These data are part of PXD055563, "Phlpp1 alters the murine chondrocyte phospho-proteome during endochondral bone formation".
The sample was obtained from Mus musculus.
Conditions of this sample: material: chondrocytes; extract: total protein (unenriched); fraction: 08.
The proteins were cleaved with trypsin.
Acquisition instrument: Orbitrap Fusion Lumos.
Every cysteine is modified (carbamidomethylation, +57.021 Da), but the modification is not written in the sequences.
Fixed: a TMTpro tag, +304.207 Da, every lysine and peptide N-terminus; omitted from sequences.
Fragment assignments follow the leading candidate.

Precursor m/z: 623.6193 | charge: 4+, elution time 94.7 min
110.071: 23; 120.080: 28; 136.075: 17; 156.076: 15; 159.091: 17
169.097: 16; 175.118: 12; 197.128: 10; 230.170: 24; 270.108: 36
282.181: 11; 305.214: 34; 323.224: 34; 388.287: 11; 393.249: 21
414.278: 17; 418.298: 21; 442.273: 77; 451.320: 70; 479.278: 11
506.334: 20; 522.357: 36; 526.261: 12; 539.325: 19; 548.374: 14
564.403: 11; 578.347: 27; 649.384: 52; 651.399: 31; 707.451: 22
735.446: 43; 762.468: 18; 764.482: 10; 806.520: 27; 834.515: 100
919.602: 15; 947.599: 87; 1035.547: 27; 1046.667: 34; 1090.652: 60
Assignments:
451.32  y1 +K
522.36  y2 +A
651.40  y3 +E
764.48  y4 +L
442.27  b1 +H
539.33  b2 +P
735.45  b4 +PV
834.52  b5 +V
947.60  b6 +L
1046.67  b7 +V
649.38  b10-H2O^2+
414.28  a1
707.45  a4
806.52  a5
919.60  a6
197.13  internal PV
270.11  internal PGD
393.25  internal PPVV
506.33  internal PPVVL
110.07  imm. H
305.21  tag ion
Suggested sequence: HPPVVLVPGDLGNQLEAK (prob. 99%)
Molecular formula: C101[13C]14H189N25[15N]4O31; Calculated monoisotopic mass: 2490.4455 Da; Mass error: +1.0 ppm; Explained intensity: 67%; Cleavages seen: 10 of 17; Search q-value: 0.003; Protein: Lysosomal phospholipase A and acyltransferase (Pla2g15, Q8VEB4); Position in protein: 37-54; Taxon: Mus musculus; Precursor neutral mass: 2490.448 Da